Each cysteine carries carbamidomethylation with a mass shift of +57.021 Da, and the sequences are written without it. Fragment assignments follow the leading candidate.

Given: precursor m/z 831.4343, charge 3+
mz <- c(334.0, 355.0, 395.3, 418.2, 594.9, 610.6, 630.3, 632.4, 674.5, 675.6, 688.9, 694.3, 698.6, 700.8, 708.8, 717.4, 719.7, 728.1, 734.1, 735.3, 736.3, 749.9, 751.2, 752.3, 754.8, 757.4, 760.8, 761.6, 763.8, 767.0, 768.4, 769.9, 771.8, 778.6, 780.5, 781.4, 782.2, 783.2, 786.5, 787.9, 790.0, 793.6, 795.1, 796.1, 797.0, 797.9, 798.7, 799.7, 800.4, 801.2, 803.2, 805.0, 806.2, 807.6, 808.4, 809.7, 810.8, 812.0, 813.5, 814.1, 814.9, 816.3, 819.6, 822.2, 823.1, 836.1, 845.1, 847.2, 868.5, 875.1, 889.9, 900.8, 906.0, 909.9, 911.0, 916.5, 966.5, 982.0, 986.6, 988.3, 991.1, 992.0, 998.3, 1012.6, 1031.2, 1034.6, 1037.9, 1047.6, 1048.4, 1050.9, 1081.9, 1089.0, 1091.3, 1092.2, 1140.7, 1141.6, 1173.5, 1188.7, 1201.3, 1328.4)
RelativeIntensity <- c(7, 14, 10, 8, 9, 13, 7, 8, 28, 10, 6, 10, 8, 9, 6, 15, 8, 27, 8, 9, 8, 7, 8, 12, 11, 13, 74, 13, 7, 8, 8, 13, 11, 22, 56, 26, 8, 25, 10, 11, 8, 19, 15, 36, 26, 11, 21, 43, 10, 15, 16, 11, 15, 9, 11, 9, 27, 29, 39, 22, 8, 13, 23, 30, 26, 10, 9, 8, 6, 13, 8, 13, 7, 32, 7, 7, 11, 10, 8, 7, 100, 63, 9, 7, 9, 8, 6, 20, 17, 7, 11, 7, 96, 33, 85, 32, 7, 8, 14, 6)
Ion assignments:
694.3	y5
807.6	y6
610.6	y10^2
674.5	y11^2
780.5	y13^2
845.1	y14^2
909.9	y15^2
991.1	y16^2
1047.6	y17^2
1091.3	y18^2
1140.7	y19^2
760.8	y19^3
808.4	b14^2
786.5	b7-H2O
1012.6	b9-H2O
Call: VLVSLYEEPDKPEDALEYVRK
Confidence in the match: confident
Precursor mass error: -1.4 ppm | Explained intensity: 32% | Bond coverage: 12 of 20 | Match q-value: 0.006 | Protein match: c-Myc-binding protein (PIBRA_LOCUS10283, A0A9P0TSI7) | Position in protein: 30-50 | Observed mass: 2491.281 Da | Order not fixed by the main ion series: V1-L2, P9-D10, P12-D14, E17-K21

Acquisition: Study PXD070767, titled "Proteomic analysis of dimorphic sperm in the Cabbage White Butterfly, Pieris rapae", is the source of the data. Source organism: Pieris rapae rapae. The enzyme used for digestion was trypsin. The measurements used Orbitrap Fusion Lumos as the mass spectrometer and CID for fragmentation. Fragment m/z values are accurate only to about 0.5.